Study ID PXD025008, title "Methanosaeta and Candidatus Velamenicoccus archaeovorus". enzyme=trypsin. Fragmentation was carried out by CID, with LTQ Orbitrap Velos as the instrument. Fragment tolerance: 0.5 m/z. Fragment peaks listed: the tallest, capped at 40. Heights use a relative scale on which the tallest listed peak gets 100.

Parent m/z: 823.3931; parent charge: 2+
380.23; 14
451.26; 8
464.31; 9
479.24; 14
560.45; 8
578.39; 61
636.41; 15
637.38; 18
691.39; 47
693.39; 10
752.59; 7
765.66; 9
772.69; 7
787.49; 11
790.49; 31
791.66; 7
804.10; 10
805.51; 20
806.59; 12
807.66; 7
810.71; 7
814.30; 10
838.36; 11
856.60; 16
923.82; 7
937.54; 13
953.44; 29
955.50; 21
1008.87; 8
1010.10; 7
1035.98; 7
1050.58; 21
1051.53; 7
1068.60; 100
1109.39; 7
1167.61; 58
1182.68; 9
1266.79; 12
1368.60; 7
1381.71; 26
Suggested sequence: TYDVVDYVLNGEMK (0.99)
Theoretical neutral mass: 1644.7705 Da; Intensity explained: 77%; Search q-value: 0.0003; Observed mass: 1644.772 Da; Stretches of unproven order: T1-Y2, L9-N10, G11-E12, M13-K14
Peak annotations:
- 380.23: b(3)
- 451.26: a(4)
- 464.31: y(4)
- 479.24: b(4)
- 560.45: b(5)-H2O
- 578.39: y(5) or b(5)
- 691.39: y(6)
- 693.39: b(6)
- 790.49: y(7)
- 791.66: y(7) M+1
- 814.30: prec-H2O^2+
- 838.36: b(7)-H2O
- 856.60: b(7)
- 937.54: b(8)-H2O
- 953.44: y(8)
- 955.50: b(8)
- 1050.58: b(9)-H2O or y(9)-H2O
- 1068.60: y(9)
- 1167.61: y(10)
- 1182.68: b(10)
- 1266.79: y(11)
- 1368.60: b(12)
- 1381.71: y(12)